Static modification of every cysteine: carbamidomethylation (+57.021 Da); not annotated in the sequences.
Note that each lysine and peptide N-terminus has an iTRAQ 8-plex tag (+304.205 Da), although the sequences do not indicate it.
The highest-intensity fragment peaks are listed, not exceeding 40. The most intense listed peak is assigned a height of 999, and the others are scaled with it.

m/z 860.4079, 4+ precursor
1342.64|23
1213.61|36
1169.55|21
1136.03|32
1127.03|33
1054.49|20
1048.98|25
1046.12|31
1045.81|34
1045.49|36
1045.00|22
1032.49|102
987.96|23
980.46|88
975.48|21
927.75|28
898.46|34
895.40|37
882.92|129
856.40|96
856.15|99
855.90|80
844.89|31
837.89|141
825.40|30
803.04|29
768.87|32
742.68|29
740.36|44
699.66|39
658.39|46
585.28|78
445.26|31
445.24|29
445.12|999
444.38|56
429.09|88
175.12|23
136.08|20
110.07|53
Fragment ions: 175.12 = y1 +R | 658.39 = y5 | 975.48 = y8 +DSD | 1032.49 = y9 +G | 1169.55 = y10 +H | 585.28 = y10^2 | 837.89 = y15^2 | 895.40 = y16^2 +D | 980.46 = y18^2 +GI | 1048.98 = y19^2 +H | 699.66 = y19^3 | 742.68 = y20^3 +E | 898.46 = b4 | 1213.61 = b7 +ISD | 1342.64 = b8 +E | 740.36 = b9^2 +H | 768.87 = b10^2 +G | 825.40 = b11^2 +I | 882.92 = b12^2 +D | 803.04 = b18^3 | 927.75 = b22^3 | 1045.81 = b25^3 +LQL | 1045.00 = b16-H2O^2 | 855.90 = precursor-H2O^4 | 856.15 = precursor-NH3^4 | 110.07 = immonium H | 136.08 = immonium Y | 856.40 = precursor-NH3^4 13C | 1045.49 = b16-H2O^2 13C
Putative peptide: FW(diox)EVISDEHGIDPTGSYHGDSDLQLER, probable
Elemental formula: C143[13C]7H220N39[15N]O53
Mass error: +2.0 ppm
Explained intensity: 52%
Cleavages seen: 13 of 26
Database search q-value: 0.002
Measured neutral mass: 3437.602 Da
Order not fixed by the main ion series: F1-V4, I5-D7, P13-Y17, D20-D22, L23-L25

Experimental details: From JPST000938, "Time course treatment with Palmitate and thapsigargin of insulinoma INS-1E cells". The sample analysed here came from Rattus rattus. Recorded for this sample: material: INS-1E insulinoma cells; strain: INS-1E. Protein digestion was performed with trypsin. Instrument = LTQ Orbitrap Velos; fragmentation = HCD.